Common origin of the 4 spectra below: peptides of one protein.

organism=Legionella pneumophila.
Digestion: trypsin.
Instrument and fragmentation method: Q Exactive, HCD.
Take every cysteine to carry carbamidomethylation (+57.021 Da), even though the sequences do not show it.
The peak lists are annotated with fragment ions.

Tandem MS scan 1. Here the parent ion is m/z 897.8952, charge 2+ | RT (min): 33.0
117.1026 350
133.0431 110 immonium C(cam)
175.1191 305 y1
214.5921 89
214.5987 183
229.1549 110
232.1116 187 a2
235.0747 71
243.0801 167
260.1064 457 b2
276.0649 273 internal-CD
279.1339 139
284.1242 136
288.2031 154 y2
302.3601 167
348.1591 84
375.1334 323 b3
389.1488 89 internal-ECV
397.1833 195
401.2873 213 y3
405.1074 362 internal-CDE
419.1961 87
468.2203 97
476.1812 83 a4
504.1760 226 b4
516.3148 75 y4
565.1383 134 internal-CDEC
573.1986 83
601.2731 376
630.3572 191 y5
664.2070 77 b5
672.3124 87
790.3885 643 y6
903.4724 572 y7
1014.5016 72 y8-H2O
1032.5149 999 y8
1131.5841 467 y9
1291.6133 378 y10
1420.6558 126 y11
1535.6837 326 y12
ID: VCDECVELCNDIIR
Chance of being right: 99%
Also possible: none

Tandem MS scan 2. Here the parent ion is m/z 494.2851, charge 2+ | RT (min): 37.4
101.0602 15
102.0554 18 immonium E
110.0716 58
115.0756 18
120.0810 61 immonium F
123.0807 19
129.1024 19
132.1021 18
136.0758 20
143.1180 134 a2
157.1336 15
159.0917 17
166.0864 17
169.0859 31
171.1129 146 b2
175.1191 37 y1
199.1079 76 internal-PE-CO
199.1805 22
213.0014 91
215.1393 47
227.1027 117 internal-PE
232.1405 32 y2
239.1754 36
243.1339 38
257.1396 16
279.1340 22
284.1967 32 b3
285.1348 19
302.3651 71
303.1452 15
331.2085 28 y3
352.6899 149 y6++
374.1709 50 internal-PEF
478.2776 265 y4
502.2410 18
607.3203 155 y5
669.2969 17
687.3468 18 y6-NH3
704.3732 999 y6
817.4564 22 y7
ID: GLIPEFVGR
Chance of being right: 99%
Also possible: none

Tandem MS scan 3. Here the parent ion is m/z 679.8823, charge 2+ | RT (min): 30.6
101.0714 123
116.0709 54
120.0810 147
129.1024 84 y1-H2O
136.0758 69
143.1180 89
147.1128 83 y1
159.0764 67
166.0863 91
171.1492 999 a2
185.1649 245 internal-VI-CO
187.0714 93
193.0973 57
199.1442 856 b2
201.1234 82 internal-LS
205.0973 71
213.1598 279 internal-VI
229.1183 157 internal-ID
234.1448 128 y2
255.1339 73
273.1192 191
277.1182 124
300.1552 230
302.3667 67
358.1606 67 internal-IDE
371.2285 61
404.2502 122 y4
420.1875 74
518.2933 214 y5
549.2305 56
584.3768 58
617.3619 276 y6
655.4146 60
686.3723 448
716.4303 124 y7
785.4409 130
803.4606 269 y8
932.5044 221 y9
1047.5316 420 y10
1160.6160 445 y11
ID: VVIDESVVNGLSK
Chance of being right: 99%
Also possible: none

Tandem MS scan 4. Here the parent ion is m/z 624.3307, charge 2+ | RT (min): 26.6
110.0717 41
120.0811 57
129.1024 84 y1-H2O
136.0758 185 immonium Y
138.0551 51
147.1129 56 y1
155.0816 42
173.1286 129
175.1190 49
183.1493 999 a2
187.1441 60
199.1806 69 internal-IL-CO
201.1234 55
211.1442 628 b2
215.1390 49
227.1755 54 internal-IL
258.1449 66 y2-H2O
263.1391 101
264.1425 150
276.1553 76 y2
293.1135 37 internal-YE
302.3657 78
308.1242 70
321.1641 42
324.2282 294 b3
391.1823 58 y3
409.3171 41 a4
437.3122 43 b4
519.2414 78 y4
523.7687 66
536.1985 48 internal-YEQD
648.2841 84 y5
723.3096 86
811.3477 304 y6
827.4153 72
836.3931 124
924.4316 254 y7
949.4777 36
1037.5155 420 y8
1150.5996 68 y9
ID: PILIYEQDEK
Chance of being right: 99%
Also possible: none

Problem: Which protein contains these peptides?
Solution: ATP-dependent Clp protease ATP-binding subunit ClpX (clpX, Q5ZUE0).

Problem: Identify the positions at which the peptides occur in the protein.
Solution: VCDECVELCNDIIR (36-49), GLIPEFVGR (297-305), VVIDESVVNGLSK (394-406), PILIYEQDEK (407-416).

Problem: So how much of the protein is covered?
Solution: The peptides include 46 of the 424 residues of the protein (11%).